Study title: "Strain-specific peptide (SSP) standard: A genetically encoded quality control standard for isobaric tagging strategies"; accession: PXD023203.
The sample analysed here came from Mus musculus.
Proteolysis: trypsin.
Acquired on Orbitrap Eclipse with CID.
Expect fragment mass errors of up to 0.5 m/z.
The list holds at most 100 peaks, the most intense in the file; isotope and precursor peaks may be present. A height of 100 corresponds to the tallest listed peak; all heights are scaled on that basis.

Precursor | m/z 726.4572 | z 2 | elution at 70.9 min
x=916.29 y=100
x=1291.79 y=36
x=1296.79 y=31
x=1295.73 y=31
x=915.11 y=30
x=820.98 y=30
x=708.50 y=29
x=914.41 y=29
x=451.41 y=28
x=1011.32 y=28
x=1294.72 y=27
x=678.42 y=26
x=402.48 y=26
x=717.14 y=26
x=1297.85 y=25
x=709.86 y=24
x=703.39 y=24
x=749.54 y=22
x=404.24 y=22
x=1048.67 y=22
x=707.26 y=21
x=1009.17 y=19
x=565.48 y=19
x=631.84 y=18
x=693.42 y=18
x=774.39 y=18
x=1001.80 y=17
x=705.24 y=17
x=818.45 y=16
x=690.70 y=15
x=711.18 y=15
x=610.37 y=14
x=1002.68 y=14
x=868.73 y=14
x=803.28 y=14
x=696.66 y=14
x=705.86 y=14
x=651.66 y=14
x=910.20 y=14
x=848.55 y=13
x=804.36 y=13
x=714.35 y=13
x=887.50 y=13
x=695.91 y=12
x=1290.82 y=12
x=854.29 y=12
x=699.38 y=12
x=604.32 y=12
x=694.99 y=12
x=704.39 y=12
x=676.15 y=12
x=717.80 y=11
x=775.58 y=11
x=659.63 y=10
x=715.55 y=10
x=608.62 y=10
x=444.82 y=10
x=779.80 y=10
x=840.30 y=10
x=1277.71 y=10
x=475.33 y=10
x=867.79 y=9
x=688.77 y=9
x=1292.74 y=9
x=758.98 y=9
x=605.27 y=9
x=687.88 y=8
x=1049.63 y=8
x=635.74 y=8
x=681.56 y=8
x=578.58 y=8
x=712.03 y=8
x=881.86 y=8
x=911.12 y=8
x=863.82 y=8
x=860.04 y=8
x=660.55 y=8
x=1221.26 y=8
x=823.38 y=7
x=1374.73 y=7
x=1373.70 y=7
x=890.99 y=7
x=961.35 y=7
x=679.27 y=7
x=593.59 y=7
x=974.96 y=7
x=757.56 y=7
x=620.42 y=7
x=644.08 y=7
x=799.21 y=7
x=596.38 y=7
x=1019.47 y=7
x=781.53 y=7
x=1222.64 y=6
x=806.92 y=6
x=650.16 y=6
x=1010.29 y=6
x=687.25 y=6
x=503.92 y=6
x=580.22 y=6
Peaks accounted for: 451.41 [y1], 565.48 [y2], 678.42 [y3], 749.54 [y4], 848.55 [y5], 1048.67 [y7], 404.24 [b1], 475.33 [b2], 604.32 [b3], 703.39 [b4], 774.39 [b5], 887.50 [b6], 1001.80 [b7], 717.80 [prec-H2O 2+], 679.27 [y3 13C], 704.39 [b4 13C], 775.58 [b5 13C], 1049.63 [y7 13C]
Putative peptide: [TMTpro]-VAEVALNK[TMTpro] - 0.90
Modifications: a TMTpro tag on the N-terminus and a TMTpro tag on K8
Monoisotopic mass: 1450.9005 Da
Intensity explained: 20%
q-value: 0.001
Order not fixed by the main ion series: none